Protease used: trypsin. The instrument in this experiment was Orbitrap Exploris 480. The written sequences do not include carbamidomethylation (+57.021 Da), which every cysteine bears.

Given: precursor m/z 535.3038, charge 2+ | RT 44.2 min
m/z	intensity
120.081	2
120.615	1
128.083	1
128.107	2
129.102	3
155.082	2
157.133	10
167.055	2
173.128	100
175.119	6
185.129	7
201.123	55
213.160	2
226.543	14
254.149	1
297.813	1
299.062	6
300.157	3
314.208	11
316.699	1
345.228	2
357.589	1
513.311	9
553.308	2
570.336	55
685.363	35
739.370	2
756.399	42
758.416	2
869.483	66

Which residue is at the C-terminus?
It is arginine (R).

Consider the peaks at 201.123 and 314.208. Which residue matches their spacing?
The gap comes to 113.085. The residue that fits is leucine or isoleucine (L/I), residue mass 113.084.

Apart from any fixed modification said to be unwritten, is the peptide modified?
None.

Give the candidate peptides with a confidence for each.
TVLADGPAGLR
Confidence: 99%

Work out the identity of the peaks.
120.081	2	unassigned
120.615	1	unassigned
128.083	1	unassigned
128.107	2	unassigned
129.102	3	unassigned
155.082	2	int. GP
157.133	10	int. LA-CO
167.055	2	unassigned
173.128	100	a2
175.119	6	y1
185.129	7	int. LA
201.123	55	b2
213.160	2	int. VL
226.543	14	unassigned
254.149	1	unassigned
297.813	1	unassigned
299.062	6	unassigned
300.157	3	int. LAD
314.208	11	b3
316.699	1	unassigned
345.228	2	y3
357.589	1	unassigned
513.311	9	y5
553.308	2	y6-NH3
570.336	55	y6
685.363	35	y7
739.370	2	y8-NH3
756.399	42	y8
758.416	2	unassigned
869.483	66	y9